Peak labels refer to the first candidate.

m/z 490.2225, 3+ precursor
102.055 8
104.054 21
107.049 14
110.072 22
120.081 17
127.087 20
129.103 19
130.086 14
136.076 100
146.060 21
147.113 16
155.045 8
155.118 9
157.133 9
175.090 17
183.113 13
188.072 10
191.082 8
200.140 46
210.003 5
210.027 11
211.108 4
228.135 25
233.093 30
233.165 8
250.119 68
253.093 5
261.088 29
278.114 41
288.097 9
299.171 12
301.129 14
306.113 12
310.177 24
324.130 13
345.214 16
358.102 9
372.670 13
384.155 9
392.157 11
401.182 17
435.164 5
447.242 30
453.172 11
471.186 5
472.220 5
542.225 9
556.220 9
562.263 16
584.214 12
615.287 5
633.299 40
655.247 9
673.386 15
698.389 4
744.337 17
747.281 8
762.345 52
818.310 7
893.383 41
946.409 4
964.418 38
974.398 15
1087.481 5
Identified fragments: [(102.055, "Imm-E"), (104.054, "Imm-M"), (110.072, "Imm-H"), (129.103, "y(1)-H2O"), (130.086, "y(1)-NH3"), (136.076, "Imm-Y"), (147.113, "y(1)"), (200.140, "internal-NL-CO"), (228.135, "internal-NL"), (250.119, "a(2)"), (253.093, "internal-DH"), (261.088, "b(2)-NH3"), (278.114, "b(2)"), (299.171, "internal-NLA"), (301.129, "internal-HY"), (310.177, "y(2)"), (324.130, "internal-ADH"), (372.670, "y(6)-H2O(2+)"), (392.157, "b(3)"), (453.172, "internal-EADH"), (562.263, "y(4)"), (615.287, "y(5)-H2O"), (633.299, "y(5)"), (744.337, "y(6)-H2O"), (762.345, "y(6)"), (893.383, "y(7)"), (946.409, "y(8)-H2O"), (964.418, "y(8)")]
Peptide matches:
1) NYNLAMEADHYK | 99%
Modifications: none; Molecular formula: C64H93N17O21S; Intensity explained: 64%; Bonds covered: 9 of 11; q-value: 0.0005; Protein match: Spore coat protein CotB (cotB, Q18C29); Location: 37-48

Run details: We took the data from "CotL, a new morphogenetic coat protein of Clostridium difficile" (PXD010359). The biological material was derived from Clostridioides difficile 630. Digestion protease: trypsin. How were the spectra acquired? On Q Exactive HF, using HCD.